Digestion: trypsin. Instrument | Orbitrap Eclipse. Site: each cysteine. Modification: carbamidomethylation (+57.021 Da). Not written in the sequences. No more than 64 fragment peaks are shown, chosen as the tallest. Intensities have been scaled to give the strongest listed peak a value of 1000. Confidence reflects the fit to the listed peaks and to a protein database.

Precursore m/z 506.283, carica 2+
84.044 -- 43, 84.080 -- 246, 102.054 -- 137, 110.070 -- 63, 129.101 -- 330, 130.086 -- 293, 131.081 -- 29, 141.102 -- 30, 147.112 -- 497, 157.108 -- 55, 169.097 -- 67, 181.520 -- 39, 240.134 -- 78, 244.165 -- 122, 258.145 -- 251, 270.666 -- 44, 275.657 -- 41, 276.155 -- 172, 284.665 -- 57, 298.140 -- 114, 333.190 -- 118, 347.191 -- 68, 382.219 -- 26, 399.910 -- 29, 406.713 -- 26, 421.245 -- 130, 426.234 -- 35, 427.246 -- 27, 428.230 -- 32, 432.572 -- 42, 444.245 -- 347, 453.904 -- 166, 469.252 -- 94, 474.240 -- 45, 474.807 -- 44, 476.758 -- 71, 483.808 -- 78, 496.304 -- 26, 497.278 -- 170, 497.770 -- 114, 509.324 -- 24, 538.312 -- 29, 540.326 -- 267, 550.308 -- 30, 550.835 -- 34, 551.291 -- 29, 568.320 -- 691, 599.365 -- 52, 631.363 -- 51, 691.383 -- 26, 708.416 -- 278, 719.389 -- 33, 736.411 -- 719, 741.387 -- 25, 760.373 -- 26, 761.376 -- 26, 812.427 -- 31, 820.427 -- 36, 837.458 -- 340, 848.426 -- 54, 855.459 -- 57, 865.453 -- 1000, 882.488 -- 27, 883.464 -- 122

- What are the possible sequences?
  RPQSVPAEK
Confidence: 0.99

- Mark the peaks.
  84.044  E-H2O immonium
84.080  K-NH3 immonium
102.054  E immonium
129.101  y1-H2O
130.086  y1-NH3
141.102  int(PA-CO)
147.112  y1
169.097  int(PA)
258.145  y2-H2O
275.657  b5-H2O^2+
276.155  y2
284.665  b5^2+
298.140  int(PAE)
333.190  b6^2+
347.191  y3
382.219  b3
426.234  y4-H2O
428.230  y8^2+
444.245  y4
469.252  b4
497.278  precursor-H2O^2+
497.770  precursor-NH3^2+
540.326  a5
550.308  b5-H2O
551.291  b5-NH3
568.320  b5
708.416  a7
719.389  b7-NH3
736.411  b7
837.458  a8
848.426  b8-NH3
855.459  y8
865.453  b8

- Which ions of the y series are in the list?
  y1, y2, y3, y4 and y8.

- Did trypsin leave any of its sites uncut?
  None were missed.

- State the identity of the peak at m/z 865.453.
  Peak m/z 865.453 -> b8: the first 8 residues (RPQSVPAE), charge 1+.